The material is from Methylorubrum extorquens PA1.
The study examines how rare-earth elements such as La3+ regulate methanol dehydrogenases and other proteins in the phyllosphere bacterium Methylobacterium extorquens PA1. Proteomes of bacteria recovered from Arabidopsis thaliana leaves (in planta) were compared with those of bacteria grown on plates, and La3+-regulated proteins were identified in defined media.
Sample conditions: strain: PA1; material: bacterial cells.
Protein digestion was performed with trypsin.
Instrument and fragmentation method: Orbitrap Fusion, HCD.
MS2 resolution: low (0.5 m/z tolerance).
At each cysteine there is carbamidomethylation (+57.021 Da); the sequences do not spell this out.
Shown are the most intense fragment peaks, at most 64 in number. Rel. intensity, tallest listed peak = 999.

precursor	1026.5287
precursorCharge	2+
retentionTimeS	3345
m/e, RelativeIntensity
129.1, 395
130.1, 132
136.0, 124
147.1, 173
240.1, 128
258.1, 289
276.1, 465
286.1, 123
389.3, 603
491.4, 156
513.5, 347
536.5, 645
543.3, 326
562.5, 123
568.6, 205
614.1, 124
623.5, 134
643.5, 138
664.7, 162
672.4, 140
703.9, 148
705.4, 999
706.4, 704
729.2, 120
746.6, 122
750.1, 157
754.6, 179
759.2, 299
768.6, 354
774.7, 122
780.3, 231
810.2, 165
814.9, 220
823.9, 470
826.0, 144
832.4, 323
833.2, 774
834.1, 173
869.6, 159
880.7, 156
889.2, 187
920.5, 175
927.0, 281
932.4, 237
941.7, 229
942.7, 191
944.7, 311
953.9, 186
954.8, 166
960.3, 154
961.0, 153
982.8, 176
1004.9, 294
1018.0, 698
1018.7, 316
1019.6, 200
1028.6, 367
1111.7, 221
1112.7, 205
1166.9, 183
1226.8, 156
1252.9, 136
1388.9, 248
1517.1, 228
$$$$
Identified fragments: 129.1 is y1-H2O, 136.0 is imm(Y), 147.1 is y1, 240.1 is b3-H2O, 258.1 is b3, 276.1 is y2, 389.3 is y3, 536.5 is y4, 543.3 is b5, 664.7 is y5, 759.2 is b14²⁺, 768.6 is b8, 869.6 is b9, 889.2 is b16²⁺ or y15-H2O²⁺, 941.7 is y7, 953.9 is b17²⁺, 982.8 is b10, 1018.0 is precursor-H2O²⁺, 1111.7 is b11, 1388.9 is b13, 1517.1 is b14
Possible peptides:
- TVGERGPATLENYQFIEK	0.99
Modifications: none
Elemental formula: C91H142N24O30
Calculated monoisotopic mass: 2051.0324 Da
Precursor error: +5.1 ppm
Share of listed intensity explained: 38%
Backbone bonds with an ion: 11 of 17
Species: Methylorubrum extorquens
Precursor neutral mass: 2051.043 Da
Residues the ladder does not order: T1-G3, E4-R5, G6-A8, N12-Y13